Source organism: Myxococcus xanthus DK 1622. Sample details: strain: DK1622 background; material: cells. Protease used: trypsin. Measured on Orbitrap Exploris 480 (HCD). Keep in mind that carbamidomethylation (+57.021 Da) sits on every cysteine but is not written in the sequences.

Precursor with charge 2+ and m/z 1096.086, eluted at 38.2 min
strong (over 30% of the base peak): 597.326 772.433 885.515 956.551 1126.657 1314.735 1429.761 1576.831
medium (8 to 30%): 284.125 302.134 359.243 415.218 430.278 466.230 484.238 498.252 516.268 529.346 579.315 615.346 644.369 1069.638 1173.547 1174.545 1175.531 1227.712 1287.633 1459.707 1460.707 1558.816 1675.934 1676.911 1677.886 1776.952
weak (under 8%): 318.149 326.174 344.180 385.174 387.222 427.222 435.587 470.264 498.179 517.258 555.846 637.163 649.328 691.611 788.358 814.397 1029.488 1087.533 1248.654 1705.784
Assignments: b3-H2O = 284.13; b3 = 302.13; int TEI = 344.18; y3 = 359.24; a4 = 387.22; b4 = 415.22; y4 = 430.28; b5-H2O = 498.25; b5 = 516.27; y5 = 529.35; b6-H2O = 597.33; y6 = 644.37; y7 = 772.43; y8 = 885.52; y9 = 956.55; y10 = 1069.64; y11 = 1126.66; y12 = 1227.71; y13 = 1314.74; y14 = 1429.76; y15-H2O = 1558.82; y15 = 1576.83; y17 = 1776.95
Leading candidate: ATEITVFDSTGLALQDVALAR
Confidence in the match: 0.99
Close rivals: none
Chemical formula: C96H159N25O33; Intensity explained: 68%; Backbone bonds with an ion: 16 of 20; Protein match: Putative alanine dehydrogenase (MXAN_7463, Q1CVK6); Position in protein: 281-301; Protein's organism: Myxococcus xanthus